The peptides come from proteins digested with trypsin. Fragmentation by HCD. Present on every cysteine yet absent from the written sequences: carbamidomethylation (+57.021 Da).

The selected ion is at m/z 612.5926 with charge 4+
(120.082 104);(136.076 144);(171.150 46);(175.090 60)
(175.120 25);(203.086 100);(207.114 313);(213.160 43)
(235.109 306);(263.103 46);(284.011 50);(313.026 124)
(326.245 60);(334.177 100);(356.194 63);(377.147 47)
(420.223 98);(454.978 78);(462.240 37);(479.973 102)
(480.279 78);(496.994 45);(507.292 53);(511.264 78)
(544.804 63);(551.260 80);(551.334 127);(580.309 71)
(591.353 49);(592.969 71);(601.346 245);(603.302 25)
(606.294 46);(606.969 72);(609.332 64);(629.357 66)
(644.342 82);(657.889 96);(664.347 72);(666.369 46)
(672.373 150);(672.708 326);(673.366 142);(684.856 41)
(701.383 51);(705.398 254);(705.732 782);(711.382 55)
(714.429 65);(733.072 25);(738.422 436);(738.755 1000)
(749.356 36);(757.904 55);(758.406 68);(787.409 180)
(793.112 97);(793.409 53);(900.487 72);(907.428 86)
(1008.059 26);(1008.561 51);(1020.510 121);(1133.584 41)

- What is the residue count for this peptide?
  Number of residues: 21.

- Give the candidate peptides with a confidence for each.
  AYVVEDSKQLILEGQHHVILR
Confidence in the match: almost certain, 99%

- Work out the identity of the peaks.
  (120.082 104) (n/a);(136.076 144) (Imm-Y);(171.150 46) (n/a);(175.090 60) (n/a)
(175.120 25) (y1);(203.086 100) (n/a);(207.114 313) (a2);(213.160 43) (n/a)
(235.109 306) (b2);(263.103 46) (n/a);(284.011 50) (n/a);(313.026 124) (n/a)
(326.245 60) (internal-VIL);(334.177 100) (b3);(356.194 63) (n/a);(377.147 47) (n/a)
(420.223 98) (n/a);(454.978 78) (n/a);(462.240 37) (n/a);(479.973 102) (n/a)
(480.279 78) (y8 2+);(496.994 45) (n/a);(507.292 53) (n/a);(511.264 78) (n/a)
(544.804 63) (y9 2+);(551.260 80) (n/a);(551.334 127) (n/a);(580.309 71) (n/a)
(591.353 49) (n/a);(592.969 71) (n/a);(601.346 245) (y10 2+);(603.302 25) (n/a)
(606.294 46) (n/a);(606.969 72) (n/a);(609.332 64) (n/a);(629.357 66) (y16 3+)
(644.342 82) (n/a);(657.889 96) (y11 2+);(664.347 72) (n/a);(666.369 46) (n/a)
(672.373 150) (y17 3+);(672.708 326) (y17 3+ M+1);(673.366 142) (n/a);(684.856 41) (n/a)
(701.383 51) (n/a);(705.398 254) (y18 3+);(705.732 782) (n/a);(711.382 55) (n/a)
(714.429 65) (y12 2+);(733.072 25) (n/a);(738.422 436) (y19 3+);(738.755 1000) (y19 3+ M+1)
(749.356 36) (n/a);(757.904 55) (n/a);(758.406 68) (n/a);(787.409 180) (n/a)
(793.112 97) (n/a);(793.409 53) (n/a);(900.487 72) (n/a);(907.428 86) (n/a)
(1008.059 26) (y17 2+);(1008.561 51) (y17 2+ M+1);(1020.510 121) (b9);(1133.584 41) (b10)

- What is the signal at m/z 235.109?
  It is b2 at m/z 235.109: the first 2 residues (AY), charge 1+.

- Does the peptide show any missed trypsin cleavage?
  1 missed: after K8.

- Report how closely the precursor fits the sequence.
  The expected m/z is 612.5906, making the error +3.3 ppm.